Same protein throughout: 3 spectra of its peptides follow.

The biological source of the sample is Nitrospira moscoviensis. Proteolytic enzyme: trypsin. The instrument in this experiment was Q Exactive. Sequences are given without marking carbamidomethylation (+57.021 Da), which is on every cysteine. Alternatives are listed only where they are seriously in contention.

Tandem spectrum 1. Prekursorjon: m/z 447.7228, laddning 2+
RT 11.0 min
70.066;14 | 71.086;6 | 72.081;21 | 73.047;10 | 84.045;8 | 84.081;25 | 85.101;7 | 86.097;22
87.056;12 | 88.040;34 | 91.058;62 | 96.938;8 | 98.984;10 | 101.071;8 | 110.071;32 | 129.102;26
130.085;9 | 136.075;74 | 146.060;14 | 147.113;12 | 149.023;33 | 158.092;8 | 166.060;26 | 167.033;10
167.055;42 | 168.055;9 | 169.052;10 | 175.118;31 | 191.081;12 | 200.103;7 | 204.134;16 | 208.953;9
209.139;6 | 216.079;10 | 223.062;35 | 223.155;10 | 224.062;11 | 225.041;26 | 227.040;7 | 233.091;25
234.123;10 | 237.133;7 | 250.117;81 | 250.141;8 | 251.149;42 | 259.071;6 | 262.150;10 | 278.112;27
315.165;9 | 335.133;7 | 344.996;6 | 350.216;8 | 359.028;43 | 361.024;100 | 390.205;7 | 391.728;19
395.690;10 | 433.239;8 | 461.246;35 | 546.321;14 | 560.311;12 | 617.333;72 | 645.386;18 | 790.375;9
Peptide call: NYGVAQSR
Assignment confidence: almost certain
Annotation: 175.118 [y1], 262.150 [y2], 390.205 [y3], 461.246 [y4], 560.311 [y5], 617.333 [y6], 278.112 [b2], 335.133 [b3], 158.092 [y1-NH3], 87.056 [a1], 250.117 [a2], 72.081 [imm. V], 84.045 [imm. Q-NH3], 101.071 [imm. Q], 136.075 [imm. Y]
Probable co-eluting peptide: LHVLTQGK (2+, m/z 448.27): 147.113 [y1], 204.134 [y2], 251.149 [b2], 350.216 [b3], 433.239 [y4], 546.321 [y5], 645.386 [y6]

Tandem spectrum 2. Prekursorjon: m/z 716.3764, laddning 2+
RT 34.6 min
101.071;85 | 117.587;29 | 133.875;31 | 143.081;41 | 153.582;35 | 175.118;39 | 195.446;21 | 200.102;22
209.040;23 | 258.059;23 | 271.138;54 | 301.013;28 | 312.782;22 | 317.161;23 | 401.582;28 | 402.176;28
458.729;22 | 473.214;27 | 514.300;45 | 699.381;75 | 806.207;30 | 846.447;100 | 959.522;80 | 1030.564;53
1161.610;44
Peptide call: AAQMALFGQPNKR
Assignment confidence: almost certain
Annotation: 175.118 [y1], 514.300 [y4], 699.381 [y6], 846.447 [y7], 959.522 [y8], 1030.564 [y9], 1161.610 [y10], 143.081 [b2], 271.138 [b3], 402.176 [b4], 473.214 [b5], 200.102 [internal AQ], 101.071 [imm. Q]

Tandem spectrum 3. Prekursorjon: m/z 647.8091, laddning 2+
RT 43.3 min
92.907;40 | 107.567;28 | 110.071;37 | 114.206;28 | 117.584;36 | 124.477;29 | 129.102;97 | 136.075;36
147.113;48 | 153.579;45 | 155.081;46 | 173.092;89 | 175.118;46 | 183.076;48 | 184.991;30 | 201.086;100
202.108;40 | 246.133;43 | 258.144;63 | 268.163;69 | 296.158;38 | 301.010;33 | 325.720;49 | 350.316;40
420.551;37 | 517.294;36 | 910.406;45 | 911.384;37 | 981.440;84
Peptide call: EAIADYDEIQK
Assignment confidence: almost certain
Annotation: 147.113 [y1], 517.294 [y4], 910.406 [y7], 981.440 [y8], 201.086 [b2], 129.102 [y1-H2O], 258.144 [y2-NH3], 183.076 [b2-H2O], 296.158 [b3-H2O], 173.092 [a2], 136.075 [imm. Y]

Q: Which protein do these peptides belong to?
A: Type 2 DNA topoisomerase 6 subunit B (top6B, A0A0K2GCK6).

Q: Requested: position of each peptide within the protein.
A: NYGVAQSR (465-472), EAIADYDEIQK (499-509), AAQMALFGQPNKR (653-665).

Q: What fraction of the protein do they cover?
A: Coverage: 32 of 681 residues, 5%.